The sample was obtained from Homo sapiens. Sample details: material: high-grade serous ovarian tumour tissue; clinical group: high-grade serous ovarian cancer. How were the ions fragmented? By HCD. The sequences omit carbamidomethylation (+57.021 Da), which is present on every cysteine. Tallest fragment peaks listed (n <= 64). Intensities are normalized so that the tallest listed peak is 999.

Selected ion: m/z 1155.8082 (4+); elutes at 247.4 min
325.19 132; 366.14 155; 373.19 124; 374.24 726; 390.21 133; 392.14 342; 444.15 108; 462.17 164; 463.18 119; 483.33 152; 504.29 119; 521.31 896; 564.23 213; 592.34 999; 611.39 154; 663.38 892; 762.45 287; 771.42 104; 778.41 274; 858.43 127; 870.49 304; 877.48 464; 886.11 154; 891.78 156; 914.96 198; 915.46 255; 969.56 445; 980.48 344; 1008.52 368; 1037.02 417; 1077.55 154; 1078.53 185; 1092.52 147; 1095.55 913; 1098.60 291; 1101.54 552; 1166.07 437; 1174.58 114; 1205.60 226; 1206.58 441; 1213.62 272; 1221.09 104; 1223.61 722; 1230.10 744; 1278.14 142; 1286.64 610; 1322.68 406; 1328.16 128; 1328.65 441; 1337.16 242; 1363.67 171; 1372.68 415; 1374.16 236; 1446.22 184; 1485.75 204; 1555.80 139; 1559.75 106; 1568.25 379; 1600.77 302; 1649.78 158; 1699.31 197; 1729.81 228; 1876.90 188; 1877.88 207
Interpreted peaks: 374.24 = y3 +NKI, 521.31 = y4 +F, 592.34 = y5 +A, 663.38 = y6 +A, 762.45 = y7 +V, 877.48 = y8 +D, 1008.52 = y9 +M, 1095.55 = y10 +S, 1223.61 = y11 +Q, 1322.68 = y12 +V, 1485.75 = y13 +Y, 1600.77 = y14 +D, 1729.81 = y15 +E, 1876.90 = y16 +F, 483.33 = b4, 611.39 = b5 +Q, 771.42 = b6 +C, 870.49 = b7 +V, 969.56 = b8 +V, 1098.60 = b9 +E, 1213.62 = b10 +D, 1328.65 = b11 +D, 1555.80 = b13 +KV, 778.41 = b13++, 914.96 = b16++ +GTD, 980.48 = b17++ +M, 1037.02 = b18++ +L, 1101.54 = b19++ +E, 1166.07 = b20++ +E, 1230.10 = b21++ +Q, 1286.64 = b22++ +I, 1337.16 = b23++ +T, 891.78 = b23+++, 1372.68 = b24++ +A, 915.46 = b24+++, 1446.22 = b25++ +F, 1568.25 = b27++ +ED, 1649.78 = b28++ +Y, 1699.31 = b29++ +V, 1077.55 = y10-H2O, 1078.53 = y10-NH3, 1205.60 = y11-H2O, 1206.58 = y11-NH3, 1221.09 = b21-H2O++, 1278.14 = b22-NH3++, 1328.16 = b23-H2O++, 1363.67 = b24-H2O++, 1559.75 = b27-NH3++, 390.21 = internal-FNK, 392.14 = internal-FED, 462.17 = internal-QSMD, 463.18 = internal-AFED
Best hit: KLQIQCVVEDDKVGTDMLEEQITAFEDYVQSMDVAAFNKI (very high)
Modified residues: only the fixed ones; Elemental formula: C201H319N49O69S3; Monoisotopic mass: 4619.2121 Da; Precursor error: -1.8 ppm; Share of listed intensity explained: 91%; Cleavages seen: 31 of 39; Observed mass: 4619.204 Da; Order not fixed by the main ion series: K1-I4, K12-V13, G14-D16, N38-I40